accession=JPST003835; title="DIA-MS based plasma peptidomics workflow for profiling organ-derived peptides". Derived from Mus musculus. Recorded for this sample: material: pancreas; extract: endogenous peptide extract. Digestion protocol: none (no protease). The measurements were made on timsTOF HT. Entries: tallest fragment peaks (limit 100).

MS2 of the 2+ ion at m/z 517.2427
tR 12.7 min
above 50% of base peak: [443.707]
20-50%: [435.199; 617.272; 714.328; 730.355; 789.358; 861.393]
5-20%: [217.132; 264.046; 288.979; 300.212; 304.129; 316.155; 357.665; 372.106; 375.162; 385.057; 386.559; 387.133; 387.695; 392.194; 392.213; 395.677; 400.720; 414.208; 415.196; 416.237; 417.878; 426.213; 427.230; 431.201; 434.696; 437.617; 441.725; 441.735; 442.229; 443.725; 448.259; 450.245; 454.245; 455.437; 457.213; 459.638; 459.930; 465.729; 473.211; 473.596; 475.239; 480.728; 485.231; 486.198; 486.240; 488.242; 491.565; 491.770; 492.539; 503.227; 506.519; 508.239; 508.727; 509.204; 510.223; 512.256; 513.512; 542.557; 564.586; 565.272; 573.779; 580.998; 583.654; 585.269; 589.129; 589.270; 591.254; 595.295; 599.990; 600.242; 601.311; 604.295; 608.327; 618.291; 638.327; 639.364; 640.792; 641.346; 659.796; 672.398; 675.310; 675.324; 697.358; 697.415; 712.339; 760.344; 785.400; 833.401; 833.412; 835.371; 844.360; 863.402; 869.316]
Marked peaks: [(304.129, "y3"), (618.291, "y6"), (675.310, "y7"), (789.358, "y8"), (443.707, "y9²⁺"), (473.211, "b5"), (601.311, "b6"), (730.355, "b7"), (861.393, "b8"), (431.201, "b8²⁺"), (434.696, "y9-H2O²⁺"), (435.199, "y9-NH3²⁺"), (712.339, "b7-H2O"), (844.360, "b8-NH3"), (217.132, "a2"), (833.401, "a8"), (508.239, "parent-H2O²⁺"), (508.727, "parent-NH3²⁺"), (486.240, "internal-KEMP")]
Plausible peptides:
* FPNGGKEMPG	secure
Modified residues: none
Molecular formula: C45H68N12O14S
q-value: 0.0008
From protein: Pancreatic lipase-related protein 2 (Pnliprp2, P17892)
Protein positions: 259-268
Measured neutral mass: 1032.471 Da
Order taken from the database: P9-G10